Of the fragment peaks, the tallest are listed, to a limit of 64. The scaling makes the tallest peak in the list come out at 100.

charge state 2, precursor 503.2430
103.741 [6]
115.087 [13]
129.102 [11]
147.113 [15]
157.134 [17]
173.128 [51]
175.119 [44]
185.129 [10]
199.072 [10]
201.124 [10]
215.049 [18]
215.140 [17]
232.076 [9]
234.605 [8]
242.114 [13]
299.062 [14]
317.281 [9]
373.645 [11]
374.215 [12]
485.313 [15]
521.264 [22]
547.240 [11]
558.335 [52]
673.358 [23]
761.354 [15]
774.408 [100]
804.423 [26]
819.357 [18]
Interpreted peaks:
  175.12 y1
  374.22 y3
  558.34 y5
  673.36 y6
  774.41 y7
  232.08 b2
  157.13 internal AI-CO
  185.13 internal AI
Interpretation: AC[+57.0215]TDAIQAR
Confidence in the match: 99%
Modifications: carbamidomethylation on C2
Theoretical neutral mass: 1004.4709 Da
Error: +0.5 ppm
Matched intensity: 46%
Cleavages seen: 5 of 8
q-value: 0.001
Protein match: Dynein heavy chain at 16F (Dhc16F, Q9VWZ3)
Position in protein: 347-355
Residues the ladder does not order: A1-C2, A5-I6, Q7-A8

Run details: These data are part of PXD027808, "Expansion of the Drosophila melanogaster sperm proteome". The sample originates from Drosophila melanogaster. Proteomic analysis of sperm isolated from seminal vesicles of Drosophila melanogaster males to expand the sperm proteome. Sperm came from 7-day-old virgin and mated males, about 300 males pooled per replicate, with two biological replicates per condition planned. Recorded for this sample: strain: w1118; material: sperm from seminal vesicles; time: 7 days old; medium: cornmeal medium. Enzymatic digestion was performed using trypsin. The instrument used was Q Exactive.